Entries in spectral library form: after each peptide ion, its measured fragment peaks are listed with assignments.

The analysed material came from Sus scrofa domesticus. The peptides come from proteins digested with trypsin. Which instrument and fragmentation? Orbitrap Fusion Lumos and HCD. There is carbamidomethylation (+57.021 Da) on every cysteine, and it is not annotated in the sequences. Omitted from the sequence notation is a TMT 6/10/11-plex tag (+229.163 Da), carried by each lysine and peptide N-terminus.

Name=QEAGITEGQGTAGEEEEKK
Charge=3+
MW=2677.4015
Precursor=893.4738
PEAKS
110.0711=10
138.0547=7
151.8754=4
151.8857=6
151.8942=9
151.9023=13
151.9049=14
151.9129=9
151.9221=4
151.9317=3
156.0764=8
171.0761=5
173.1493=8
175.1186=9
175.1559=6
176.1592=10
181.5949=6
186.1526=6
188.1591=10
230.1611=5
230.1697=100 (whole tag)
231.0968=3
235.1184=8
244.0930=3
248.1801=3
253.1291=14
285.2119=6
287.1913=4
297.1184=4
303.2229=4
313.2068=9
330.2336=11 (a1)
331.2177=18
358.2285=18 (b1)
376.2761=18 (y1)
386.2598=5
414.2551=13
433.2973=16
459.2768=6 (a2)
466.2866=11
473.3284=7
476.2706=5
487.2713=26 (b2)
494.2810=35
530.2775=14
548.3213=4
549.3237=11
558.3086=12 (b3)
577.3176=12
613.3544=24
615.3301=32 (b4)
641.3487=25
648.3560=11
700.4191=10 (a5)
728.4136=17 (b5)
756.4109=4
783.3485=4
793.4180=5
811.4547=5 (b6-H2O)
829.4288=45
958.5015=5 (b7)
1015.5278=4 (b8)
1120.6580=3 (y5)
1255.5243=4
$$$$
Conf.: near certain

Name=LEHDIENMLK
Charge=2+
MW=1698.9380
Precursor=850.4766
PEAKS
110.0711=16 (imm H)
120.0806=12
136.0754=13
155.0813=4
173.1493=3
175.1186=16
176.1592=4
181.5893=5
181.5958=3
186.1526=5
188.1593=11
201.1229=4
212.1023=3
226.1183=3
229.1661=6
230.1697=100 (whole tag)
248.1803=9
253.0926=4
266.1496=4
267.1083=4
273.2119=3
315.2591=10 (a1)
331.2174=4
343.2540=9 (b1)
345.1967=5
359.2132=5
370.2649=8
376.2757=25 (y1)
385.2226=4
398.2603=19
413.2183=4
444.3028=5 (a2)
471.2928=3
472.2975=11 (b2)
473.3279=4
489.3600=5 (y2)
505.3140=18
508.2599=5
531.8439=3
553.8400=6
579.2967=6
580.4014=9
608.3969=20
609.3563=4 (b3)
620.4003=5 (y3)
637.8868=3
673.4757=3
691.3796=4
693.4853=8
701.4713=5
703.3817=8
721.4803=11
724.3820=18 (b4)
734.4421=3 (y4)
737.3742=6
739.3278=6
749.3851=5
830.4090=4
837.4653=4 (b5)
966.5060=4 (b6)
976.5692=5 (y6)
1009.6180=8
1080.5520=6 (b7)
1116.4904=3
$$$$
Conf.: near certain